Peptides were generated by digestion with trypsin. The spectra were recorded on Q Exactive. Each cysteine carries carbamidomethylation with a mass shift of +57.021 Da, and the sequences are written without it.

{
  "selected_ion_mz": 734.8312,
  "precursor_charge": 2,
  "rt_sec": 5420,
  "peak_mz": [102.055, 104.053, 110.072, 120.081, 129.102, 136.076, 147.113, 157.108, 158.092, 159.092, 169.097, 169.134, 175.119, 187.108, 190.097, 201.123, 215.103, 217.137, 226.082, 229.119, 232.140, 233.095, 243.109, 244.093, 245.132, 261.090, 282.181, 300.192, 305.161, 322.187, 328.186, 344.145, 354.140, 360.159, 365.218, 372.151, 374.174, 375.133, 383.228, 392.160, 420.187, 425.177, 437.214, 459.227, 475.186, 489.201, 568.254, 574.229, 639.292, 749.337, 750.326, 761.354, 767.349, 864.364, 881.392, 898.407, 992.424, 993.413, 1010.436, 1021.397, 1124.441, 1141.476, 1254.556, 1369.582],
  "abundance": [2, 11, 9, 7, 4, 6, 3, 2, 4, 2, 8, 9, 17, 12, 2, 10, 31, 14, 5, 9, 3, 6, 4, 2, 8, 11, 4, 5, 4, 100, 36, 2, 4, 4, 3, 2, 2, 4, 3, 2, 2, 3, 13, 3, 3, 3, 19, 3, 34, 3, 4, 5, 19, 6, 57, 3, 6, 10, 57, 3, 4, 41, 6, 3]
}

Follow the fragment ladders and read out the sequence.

The neutral mass is 1467.648 Da for the 2+ precursor at m/z 734.8312.

Reading the y ions from the C-terminus, with water plus a proton (19.018) as the start:
y1 175.119: +156.101 = R
y2 322.187: +147.068 = F
y3 437.214: +115.027 = D
y4 568.254: +131.040 = M
y5 639.292: +71.038 = A
y6 767.349: +128.057 = Q
y7 881.392: +114.043 = N
y8 1010.436: +129.044 = E
y9 1141.476: +131.040 = M
y10 1254.556: +113.080 = L/I
y11 1369.582: +115.026 = D
Whole peptide (MH+) minus the last y ion: 99.07 = V

b fragments, read from the N-terminus, starting with one proton (1.007):
b2 215.103: +214.096 = a gap that could be D + V
b3 328.186: +113.083 = L/I
b4 459.227: +131.041 = M

Calculated mass 1467.649 Da; matched peptide VDIMENQAMDFR. Telling L from I takes more than these masses.

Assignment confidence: near certain, 99%
Ions assigned: 102.055 is imm E, 104.053 is imm M, 120.081 is imm F, 157.108 is y1-H2O, 158.092 is y1-NH3, 175.119 is y1, 187.108 is a2, 201.123 is internal DI-CO, 215.103 is b2, 217.137 is internal IM-CO, 226.082 is internal EN-H2O, 229.119 is internal DI, 233.095 is internal ME-CO, 243.109 is internal NQ, 244.093 is internal EN, 245.132 is internal IM, 261.090 is internal ME, 300.192 is a3, 305.161 is y2-NH3, 322.187 is y2, 328.186 is b3, 354.140 is internal ENQ-H2O, 360.159 is internal DIM, 372.151 is internal ENQ, 374.174 is internal IME, 375.133 is internal MEN, 420.187 is y3-NH3, 437.214 is y3, 459.227 is b4, 489.201 is internal DIME, 568.254 is y4, 639.292 is y5, 749.337 is y6-H2O, 750.326 is y6-NH3, 767.349 is y6, 864.364 is y7-NH3, 881.392 is y7, 992.424 is y8-H2O, 993.413 is y8-NH3, 1010.436 is y8, 1124.441 is y9-NH3, 1141.476 is y9, 1254.556 is y10, 1369.582 is y11